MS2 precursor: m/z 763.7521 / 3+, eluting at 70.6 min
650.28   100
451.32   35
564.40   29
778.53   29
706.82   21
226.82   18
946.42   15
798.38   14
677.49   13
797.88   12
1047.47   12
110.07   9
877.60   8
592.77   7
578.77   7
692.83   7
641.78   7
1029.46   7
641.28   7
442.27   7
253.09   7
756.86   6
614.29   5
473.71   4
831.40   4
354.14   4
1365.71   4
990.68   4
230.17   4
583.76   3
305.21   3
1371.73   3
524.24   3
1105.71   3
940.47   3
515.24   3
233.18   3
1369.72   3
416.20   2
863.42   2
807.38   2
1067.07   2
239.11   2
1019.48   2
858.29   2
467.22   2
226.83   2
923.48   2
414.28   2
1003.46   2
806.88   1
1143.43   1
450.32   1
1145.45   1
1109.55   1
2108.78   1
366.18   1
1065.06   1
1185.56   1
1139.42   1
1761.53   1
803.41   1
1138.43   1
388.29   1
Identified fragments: y1 at 451.32, y2 at 564.40, y3 at 677.49, y4 at 778.53, y5 at 877.60, y6 at 990.68, y7 at 1105.71, b1 at 442.27, b4 at 831.40, b4²⁺ at 416.20, b5 at 946.42, b5²⁺ at 473.71, b6 at 1047.47, b6²⁺ at 524.24, b7²⁺ at 592.77, b8²⁺ at 650.28, b9²⁺ at 706.82, b11²⁺ at 806.88, b12²⁺ at 863.42, b6-H2O at 1029.46, b6-H2O²⁺ at 515.24, b7-H2O²⁺ at 583.76, b8-H2O²⁺ at 641.28, b11-H2O²⁺ at 797.88, a1 at 414.28, a6 at 1019.48, internal-TH at 239.11, internal-HD at 253.09, internal-DTH at 354.14, internal-HDL at 366.18, internal-THDL at 467.22, immonium H at 110.07, whole tag at 305.21, b8-H2O²⁺ isotope at 641.78, b11-H2O²⁺ isotope at 798.38, b11²⁺ isotope at 807.38
Likeliest peptide: [TMTpro]-HMEEDTHDLVTLIK[TMTpro]
Match confidence: 99%
Molecular formula: C88[13C]14H167N21[15N]4O31S
Error: +0.6 ppm
Share of listed intensity explained: 82%
Bond coverage: 11 of 13
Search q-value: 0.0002
Source protein: RNA polymerase sigma-54 factor (rpoN, Q6MPK9)
Residues: 207-220
Species: Bdellovibrio bacteriovorus
Measured neutral mass: 2288.234 Da
Residues whose order the peaks leave open: M2-E4

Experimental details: The biological material was derived from Bdellovibrio bacteriovorus HD100. Sample conditions: strain: HD100 and K-12 MG1655; material: cell pellet; genotype: wild type; medium: Ca/HEPES buffer. Proteins were proteolysed with trypsin. Instrument = Orbitrap Fusion Lumos.